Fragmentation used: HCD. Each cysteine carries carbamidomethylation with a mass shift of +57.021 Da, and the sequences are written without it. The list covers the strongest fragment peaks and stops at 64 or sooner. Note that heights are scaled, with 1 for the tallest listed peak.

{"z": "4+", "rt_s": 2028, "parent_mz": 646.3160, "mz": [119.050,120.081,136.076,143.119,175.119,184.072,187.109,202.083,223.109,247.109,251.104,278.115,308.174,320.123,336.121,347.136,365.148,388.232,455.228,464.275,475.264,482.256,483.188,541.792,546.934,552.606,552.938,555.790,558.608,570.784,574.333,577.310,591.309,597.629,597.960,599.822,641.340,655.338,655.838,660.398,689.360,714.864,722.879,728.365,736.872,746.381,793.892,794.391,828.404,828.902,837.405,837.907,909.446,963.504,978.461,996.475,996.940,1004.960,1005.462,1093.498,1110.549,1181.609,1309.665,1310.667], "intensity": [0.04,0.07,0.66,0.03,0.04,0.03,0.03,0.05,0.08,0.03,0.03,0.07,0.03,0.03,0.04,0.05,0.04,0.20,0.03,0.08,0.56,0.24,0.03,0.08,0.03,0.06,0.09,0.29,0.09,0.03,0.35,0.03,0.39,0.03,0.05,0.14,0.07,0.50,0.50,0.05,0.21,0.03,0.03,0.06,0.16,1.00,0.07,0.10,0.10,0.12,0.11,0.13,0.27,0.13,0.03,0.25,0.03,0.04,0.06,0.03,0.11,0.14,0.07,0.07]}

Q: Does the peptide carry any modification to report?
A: No.

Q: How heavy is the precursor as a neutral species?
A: In daltons, 2581.235, from (m/z − 1.00728) × 4.

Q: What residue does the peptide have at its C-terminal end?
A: Arginine (R)

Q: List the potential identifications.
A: GLHRPVSTDFAQYNSYGDVSGGVR
Probability correct: 0.99

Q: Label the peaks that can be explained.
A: 175.119 y1 +R; 388.232 y4 +GGV; 475.264 y5 +S; 574.333 y6 +V; 689.360 y7 +D; 746.381 y8 +G; 909.446 y9 +Y; 455.228 y9^2; 996.475 y10 +S; 308.174 b3 +GLH; 464.275 b4 +R; 660.398 b6 +PV; 963.504 b9 +STD; 482.256 b9^2; 555.790 b10^2 +F; 1181.609 b11 +A; 591.309 b11^2; 1309.665 b12 +Q; 655.338 b12^2; 736.872 b13^2 +Y; 793.892 b14^2 +N; 837.405 b15^2 +S; 558.608 b15^3; 1004.960 b18^2 +YGD; 728.365 y8-H2O; 978.461 y10-H2O; 1093.498 y11-NH3; 828.404 b15-H2O^2; 828.902 b15-NH3^2; 143.119 a2; 184.072 internal-NS-H2O; 187.109 internal-VS; 202.083 internal-NS; 223.109 internal-SY-CO; 251.104 internal-SY; 278.115 internal-YN; 336.121 internal-YGD; 347.136 internal-YNS-H2O; 365.148 internal-YNS; 120.081 F immonium; 136.076 Y immonium; 655.838 b12^2 13C; 794.391 b14^2 13C; 837.907 b15^2 13C; 1005.462 b18^2 13C; 1310.667 b12 13C

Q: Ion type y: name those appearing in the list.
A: y1, y4, y5, y6, y7, y8, y9 and y10.

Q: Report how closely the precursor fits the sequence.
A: m/z (calc) = 646.3150; error = +1.5 ppm.